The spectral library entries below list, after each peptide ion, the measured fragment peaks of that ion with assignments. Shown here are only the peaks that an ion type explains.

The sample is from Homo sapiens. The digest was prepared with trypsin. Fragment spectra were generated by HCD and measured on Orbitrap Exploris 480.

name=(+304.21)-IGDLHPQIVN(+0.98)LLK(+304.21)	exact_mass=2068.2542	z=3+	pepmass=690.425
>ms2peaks
(110.071 : 100)(H immonium) (198.123 : 14)(PQ-CO internal) (226.118 : 69)(PQ internal)
(251.150 : 7)(LH internal) (305.214 : 37)(whole tag) (339.202 : 31)(PQI internal)
(390.303 : 9)(a1) (418.298 : 36)(b1) (420.747 : 28)(b5^2+)
(438.270 : 6)(PQIV internal) (451.319 : 84)(y1) (469.273 : 7)(b6^2+)
(533.303 : 42)(b7^2+) (553.298 : 9)(PQIVN(+0.98) internal) (564.403 : 40)(y2)
(589.845 : 14)(b8^2+) (590.346 : 82)(b3) (615.392 : 14)(y8^2+)
(639.379 : 8)(b9^2+) (675.434 : 8)(a4) (677.486 : 53)(y3)
(696.893 : 16)(b10^2+) (703.429 : 75)(b4) (792.513 : 62)(y4)
(812.493 : 31)(a5) (840.488 : 63)(b5) (891.581 : 42)(y5)
(1004.666 : 18)(y6) (1229.777 : 8)(y8)
END
Match confidence: almost certain

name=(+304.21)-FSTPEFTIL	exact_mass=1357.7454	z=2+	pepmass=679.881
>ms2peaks
(120.081 : 85)(F immonium) (187.144 : 19)(TI-CO internal) (199.107 : 13)(TP internal)
(215.139 : 8)(TI internal) (221.128 : 5)(FT-CO internal) (227.102 : 34)(PE internal)
(231.112 : 14)(FT-H2O internal) (245.186 : 9)(y2) (249.123 : 5)(FT internal)
(305.214 : 4)(whole tag) (356.160 : 2)(PEF-H2O internal) (374.170 : 5)(PEF internal)
(424.288 : 4)(a1) (452.282 : 19)(b1) (475.219 : 2)(TPEF internal)
(521.302 : 4)(b2-H2O) (539.314 : 22)(b2) (612.367 : 12)(a3)
(640.361 : 100)(b3) (838.461 : 11)(a5) (848.446 : 4)(b5-H2O)
(866.456 : 95)(b5) (985.529 : 9)(a6) (1013.526 : 13)(b6)
(1086.579 : 2)(a7) (1096.562 : 27)(b7-H2O) (1114.573 : 9)(b7)
END
Match confidence: almost certain

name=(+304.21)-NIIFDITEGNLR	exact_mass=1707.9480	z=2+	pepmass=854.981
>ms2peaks
(120.081 : 85)(F immonium) (175.119 : 61)(y1) (288.202 : 8)(y2)
(305.214 : 52)(whole tag) (419.257 : 40)(b1) (459.267 : 37)(y4)
(504.346 : 14)(a2) (532.339 : 34)(b2) (588.308 : 8)(y5)
(645.424 : 24)(b3) (792.491 : 13)(b4) (802.440 : 100)(y7)
(846.467 : 15)(prec-NH3^2+) (907.520 : 46)(b5) (917.467 : 12)(y8)
(1020.605 : 8)(b6) (1064.537 : 36)(y9) (1177.620 : 29)(y10)
(1290.703 : 12)(y11)
END
Match confidence: almost certain

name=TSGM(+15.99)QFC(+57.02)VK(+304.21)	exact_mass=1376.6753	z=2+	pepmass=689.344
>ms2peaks
(120.081 : 4)(F immonium) (161.092 : 3)(a2) (171.076 : 7)(b2-H2O)
(189.087 : 6)(b2) (205.064 : 14)(GM(+15.99) internal) (228.097 : 28)(b3-H2O)
(246.108 : 19)(b3) (248.139 : 4)(QF-CO internal) (274.085 : 4)(SGM(+15.99)-H2O internal)
(276.101 : 10)(M(+15.99)Q internal) (276.134 : 4)(QF internal) (292.096 : 5)(SGM(+15.99) internal)
(305.214 : 9)(whole tag) (329.145 : 3)(b4-CH4SO) (333.122 : 13)(GM(+15.99)Q internal)
(375.133 : 5)(b4-H2O) (393.143 : 14)(b4) (420.155 : 4)(SGM(+15.99)Q internal)
(423.169 : 3)(M(+15.99)QF internal) (436.164 : 3)(QFC(+57.02) internal) (451.319 : 100)(y1)
(457.203 : 4)(b5-CH4SO) (503.191 : 4)(b5-H2O) (521.201 : 4)(b5)
(550.387 : 58)(y2) (604.273 : 4)(b6-CH4SO) (650.260 : 2)(b6-H2O)
(668.270 : 3)(b6) (693.392 : 3)(y3-NH3) (710.418 : 91)(y3)
(857.486 : 53)(y4) (968.518 : 15)(y5-NH3) (985.545 : 12)(y5)
END
Match confidence: almost certain